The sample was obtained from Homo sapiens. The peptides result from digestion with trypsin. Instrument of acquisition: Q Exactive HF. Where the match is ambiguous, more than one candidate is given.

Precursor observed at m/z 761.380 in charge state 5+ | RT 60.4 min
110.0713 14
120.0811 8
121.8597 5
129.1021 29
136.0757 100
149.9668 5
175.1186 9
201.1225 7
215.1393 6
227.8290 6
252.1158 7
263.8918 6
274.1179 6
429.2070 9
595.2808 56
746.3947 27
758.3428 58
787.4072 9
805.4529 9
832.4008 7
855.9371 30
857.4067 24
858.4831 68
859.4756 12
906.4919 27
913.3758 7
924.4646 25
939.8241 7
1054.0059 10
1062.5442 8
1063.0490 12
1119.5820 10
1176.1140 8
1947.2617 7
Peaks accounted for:
mz,ion
175.12,y1 +R
858.48,y7
787.41,y14 2+
855.94,y15 2+ +H
924.46,y16 2+ +H
1062.54,y18 2+ +YL
746.39,y19 3+ +L
595.28,b5
758.34,b6 +Y
857.41,b7 +V
429.21,b7 2+
201.12,internal SL
215.14,internal TL
274.12,internal SW
110.07,H immonium
136.08,Y immonium
1063.05,y18 2+ M+1
Leading candidate: HTLDQYVESDYTLLYLHHGLTSDNKPSLSWLR selected as M+1 0.40; else HTLDQYVESDYTLLYLHHGLTSDN[+0.9840]KPSLSWLR 0.05; else other 0.55
Measured neutral mass: 3801.864 Da (M+1 peak)